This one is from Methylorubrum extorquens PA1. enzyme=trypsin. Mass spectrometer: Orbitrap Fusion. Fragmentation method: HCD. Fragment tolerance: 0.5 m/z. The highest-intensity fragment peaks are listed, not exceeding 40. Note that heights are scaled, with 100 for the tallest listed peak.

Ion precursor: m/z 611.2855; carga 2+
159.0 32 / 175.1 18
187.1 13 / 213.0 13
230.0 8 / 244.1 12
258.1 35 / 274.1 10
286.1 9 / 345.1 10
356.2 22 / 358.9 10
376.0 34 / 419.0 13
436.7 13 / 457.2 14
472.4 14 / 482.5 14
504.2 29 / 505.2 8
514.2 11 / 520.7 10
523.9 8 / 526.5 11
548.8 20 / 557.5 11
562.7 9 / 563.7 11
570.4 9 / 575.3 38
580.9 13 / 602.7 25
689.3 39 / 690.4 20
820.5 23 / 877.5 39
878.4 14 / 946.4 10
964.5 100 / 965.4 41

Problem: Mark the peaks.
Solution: {"175.1": "y1", "376.0": "y3", "504.2": "y4", "575.3": "y5", "689.3": "y6", "820.5": "y7", "877.5": "y8", "964.5": "y9", "159.0": "b2", "258.1": "b3", "345.1": "b4", "946.4": "y9-H2O", "230.0": "a3", "505.2": "y4 isotope", "690.4": "y6 isotope", "878.4": "y8 isotope", "965.4": "y9 isotope"}

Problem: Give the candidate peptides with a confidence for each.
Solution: TGVSGMNAQSNR 99%